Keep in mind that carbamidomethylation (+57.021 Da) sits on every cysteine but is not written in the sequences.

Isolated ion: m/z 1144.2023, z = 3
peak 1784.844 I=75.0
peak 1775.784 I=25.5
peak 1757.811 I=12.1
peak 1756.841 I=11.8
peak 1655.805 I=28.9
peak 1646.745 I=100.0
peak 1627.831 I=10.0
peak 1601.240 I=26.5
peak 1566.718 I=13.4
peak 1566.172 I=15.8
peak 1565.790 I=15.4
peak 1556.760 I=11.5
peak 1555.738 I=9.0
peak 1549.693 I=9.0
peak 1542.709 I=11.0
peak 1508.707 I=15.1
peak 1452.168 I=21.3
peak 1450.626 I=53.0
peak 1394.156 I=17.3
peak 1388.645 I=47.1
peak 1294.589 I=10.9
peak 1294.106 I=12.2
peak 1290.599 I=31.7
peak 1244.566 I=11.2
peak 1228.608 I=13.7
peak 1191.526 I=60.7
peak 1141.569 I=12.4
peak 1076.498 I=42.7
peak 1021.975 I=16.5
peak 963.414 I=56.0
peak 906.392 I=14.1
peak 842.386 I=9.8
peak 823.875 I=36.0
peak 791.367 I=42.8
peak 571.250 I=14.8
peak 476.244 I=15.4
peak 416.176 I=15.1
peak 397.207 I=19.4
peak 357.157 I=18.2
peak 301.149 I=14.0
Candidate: TQADLDSLVRECPGIEPVCVDLGDWEATER (0.99)
Molecular formula: C144H228N40O53S2; Calculated mass: 3429.5817 Da; Explained intensity: 84%; Backbone bonds with an ion: 20 of 29; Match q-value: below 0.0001; Protein match: L-xylulose reductase (DCXR, Q7Z4W1); Location: 40-69; Neutral mass: 3429.585 Da; Residues whose order the peaks leave open: T1-Q2, L5-D6, S7-L8, R10-E11, P13-G14, W25-E26, A27-R30
Peaks accounted for:
| m/z | ion |
|---|---|
| 301.149 | b3 |
| 357.157 | internal PVC |
| 397.207 | internal PGIE |
| 416.176 | b4 |
| 476.244 | y4 |
| 571.250 | internal PVCVD |
| 791.367 | y6 |
| 823.875 | y14(2+) |
| 906.392 | y7 |
| 963.414 | y8 |
| 1021.975 | y18(2+) |
| 1076.498 | y9 |
| 1191.526 | y10 |
| 1228.608 | b11 |
| 1244.566 | y21(2+) |
| 1290.599 | y11 |
| 1294.106 | y22(2+) |
| 1388.645 | b12 |
| 1394.156 | y24(2+) |
| 1450.626 | y12 |
| 1542.709 | b14 |
| 1549.693 | y13 |
| 1601.240 | y28(2+) |
| 1646.745 | y14 |
| 1655.805 | b15 |
| 1756.841 | a16 |
| 1775.784 | y15 |
| 1784.844 | b16 |

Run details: Species in the dataset: Homo sapiens and Mus musculus. The peptides come from proteins digested with trypsin. The instrument in this experiment was Q Exactive.